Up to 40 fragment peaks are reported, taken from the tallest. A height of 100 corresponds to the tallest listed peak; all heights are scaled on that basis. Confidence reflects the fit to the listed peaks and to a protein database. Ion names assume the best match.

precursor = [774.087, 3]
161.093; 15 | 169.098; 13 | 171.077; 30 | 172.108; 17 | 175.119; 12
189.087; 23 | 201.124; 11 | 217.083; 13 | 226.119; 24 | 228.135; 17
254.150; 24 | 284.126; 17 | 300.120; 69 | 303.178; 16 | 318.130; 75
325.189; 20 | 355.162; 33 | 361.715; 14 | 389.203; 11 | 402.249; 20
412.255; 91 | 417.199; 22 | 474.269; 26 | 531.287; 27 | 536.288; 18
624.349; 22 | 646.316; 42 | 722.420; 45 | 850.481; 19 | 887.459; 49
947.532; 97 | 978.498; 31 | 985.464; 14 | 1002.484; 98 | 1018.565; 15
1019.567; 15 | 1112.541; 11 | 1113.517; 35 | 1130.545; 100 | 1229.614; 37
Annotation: 169.098 b2, 201.124 y2-NH3, 226.119 internal-APG, 228.135 internal-AGV, 254.150 internal-GVP, 284.126 internal-PAD, 325.189 internal-AGVP, 355.162 b4, 361.715 y8(2+), 412.255 y4, 474.269 y11(2+), 624.349 internal-PGK[GG]AGV, 722.420 y8, 850.481 y10, 947.532 y11, 978.498 b10, 1018.565 y12, 1019.567 y12 M+1
Proposed sequence: APADPGK[GG]AGVPGVAAPGAPAAAPPAK (highly likely, 90%)
Molecular formula: C103H166N30O31 | Source protein: Serine/threonine-protein kinase PLK1 (PLK1, P53350) | Location: 13-38 | Measured neutral mass: 2319.239 Da

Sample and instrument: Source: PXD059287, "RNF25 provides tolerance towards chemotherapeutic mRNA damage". Species sampled: Homo sapiens. Recorded for this sample: strain: HAP1; material: cells; dose: 5 µM; time: 4 hours; extract: diGly (ubiquitin remnant) peptide enrichment. The digest was prepared with trypsin. Setup: Q Exactive Plus, HCD.